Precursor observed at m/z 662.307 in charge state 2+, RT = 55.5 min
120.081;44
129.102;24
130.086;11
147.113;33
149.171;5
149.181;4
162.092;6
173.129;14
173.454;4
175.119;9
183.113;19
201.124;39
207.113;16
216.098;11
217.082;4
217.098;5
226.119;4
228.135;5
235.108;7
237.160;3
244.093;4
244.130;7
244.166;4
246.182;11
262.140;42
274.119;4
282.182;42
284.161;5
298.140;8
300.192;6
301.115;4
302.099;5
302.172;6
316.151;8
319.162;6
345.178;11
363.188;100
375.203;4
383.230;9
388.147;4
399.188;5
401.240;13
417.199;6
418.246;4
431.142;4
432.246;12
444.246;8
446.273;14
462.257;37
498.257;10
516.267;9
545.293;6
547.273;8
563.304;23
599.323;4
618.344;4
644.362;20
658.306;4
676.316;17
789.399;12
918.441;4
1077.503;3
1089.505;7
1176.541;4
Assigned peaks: {"147.11": "y1", "432.25": "y4", "547.27": "y5", "676.32": "y6", "789.40": "y7", "918.44": "y8", "1089.51": "y10", "1176.54": "y11", "235.11": "b2", "129.10": "y1-H2O", "130.09": "y1-NH3", "658.31": "y6-H2O", "217.10": "b2-H2O", "274.12": "b3-H2O", "207.11": "a2", "301.12": "internal GNE", "302.10": "internal EDG", "388.15": "internal SGNE", "120.08": "immonium F"}
Leading candidate: FSGNEIEDGDIK
Reliability: probable, 90%
Other contenders: FSGNEIEDGIDK, outside chance, 5%
Mods: none
Molecular formula: C56H86N14O23
Monoisotopic mass: 1322.5990 Da
Matched intensity: 28%

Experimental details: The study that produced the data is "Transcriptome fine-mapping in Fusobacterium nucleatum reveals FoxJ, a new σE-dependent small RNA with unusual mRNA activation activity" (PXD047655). Sampled organism(s): Fusobacterium nucleatum subsp. nucleatum ATCC 23726. Experimental condition: strain: ATCC 23726; material: cells; genome: NZ_CP028109.1. The protease used was trypsin. The spectra come from Orbitrap Fusion, and fragmentation was by HCD.